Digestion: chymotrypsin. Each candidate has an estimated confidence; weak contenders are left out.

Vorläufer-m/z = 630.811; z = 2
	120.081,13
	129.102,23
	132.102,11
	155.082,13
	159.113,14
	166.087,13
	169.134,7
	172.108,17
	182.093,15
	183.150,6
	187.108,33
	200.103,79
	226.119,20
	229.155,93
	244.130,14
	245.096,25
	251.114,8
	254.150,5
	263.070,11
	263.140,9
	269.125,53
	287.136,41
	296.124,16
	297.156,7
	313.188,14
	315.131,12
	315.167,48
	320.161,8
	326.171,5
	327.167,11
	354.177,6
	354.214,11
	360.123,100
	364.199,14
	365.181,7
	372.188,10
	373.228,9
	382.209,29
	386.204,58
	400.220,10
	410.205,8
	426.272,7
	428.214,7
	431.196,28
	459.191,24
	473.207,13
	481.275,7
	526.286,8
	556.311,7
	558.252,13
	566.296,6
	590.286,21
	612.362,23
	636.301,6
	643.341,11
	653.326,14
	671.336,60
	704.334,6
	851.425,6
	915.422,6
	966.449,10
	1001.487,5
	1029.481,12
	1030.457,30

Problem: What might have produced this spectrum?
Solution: DKQGELPM[Oxidation]DVL 99%

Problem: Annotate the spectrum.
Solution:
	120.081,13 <unknown>
	129.102,23 <unknown>
	132.102,11 <y1>
	155.082,13 <unknown>
	159.113,14 <unknown>
	166.087,13 <unknown>
	169.134,7 <unknown>
	172.108,17 <unknown>
	182.093,15 <unknown>
	183.150,6 <unknown>
	187.108,33 <unknown>
	200.103,79 <unknown>
	226.119,20 <b2-H2O>
	229.155,93 <unknown>
	244.130,14 <b2>
	245.096,25 <unknown>
	251.114,8 <unknown>
	254.150,5 <unknown>
	263.070,11 <unknown>
	263.140,9 <unknown>
	269.125,53 <unknown>
	287.136,41 <unknown>
	296.124,16 <unknown>
	297.156,7 <unknown>
	313.188,14 <unknown>
	315.131,12 <unknown>
	315.167,48 <unknown>
	320.161,8 <unknown>
	326.171,5 <unknown>
	327.167,11 <b6-H2O++>
	354.177,6 <b3-H2O>
	354.214,11 <unknown>
	360.123,100 <unknown>
	364.199,14 <unknown>
	365.181,7 <unknown>
	372.188,10 <b3>
	373.228,9 <unknown>
	382.209,29 <unknown>
	386.204,58 <unknown>
	400.220,10 <unknown>
	410.205,8 <unknown>
	426.272,7 <unknown>
	428.214,7 <unknown>
	431.196,28 <unknown>
	459.191,24 <unknown>
	473.207,13 <unknown>
	481.275,7 <unknown>
	526.286,8 <y5-CH4SO>
	556.311,7 <unknown>
	558.252,13 <b5>
	566.296,6 <unknown>
	590.286,21 <y5>
	612.362,23 <unknown>
	636.301,6 <unknown>
	643.341,11 <a6>
	653.326,14 <b6-H2O>
	671.336,60 <b6>
	704.334,6 <unknown>
	851.425,6 <b8-CH4SO>
	915.422,6 <b8>
	966.449,10 <b9-CH4SO>
	1001.487,5 <unknown>
	1029.481,12 <unknown>
	1030.457,30 <b9>

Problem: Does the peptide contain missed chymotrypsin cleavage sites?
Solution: No missed cleavages.

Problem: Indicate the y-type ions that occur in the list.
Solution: y1 and y5.

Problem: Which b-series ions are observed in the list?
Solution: b2, b3, b5, b6, b8 and b9.

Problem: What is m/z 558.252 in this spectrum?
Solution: The ion b5 gives the peak at m/z 558.252; it corresponds to the first 5 residues (DKQGE), charge 1+.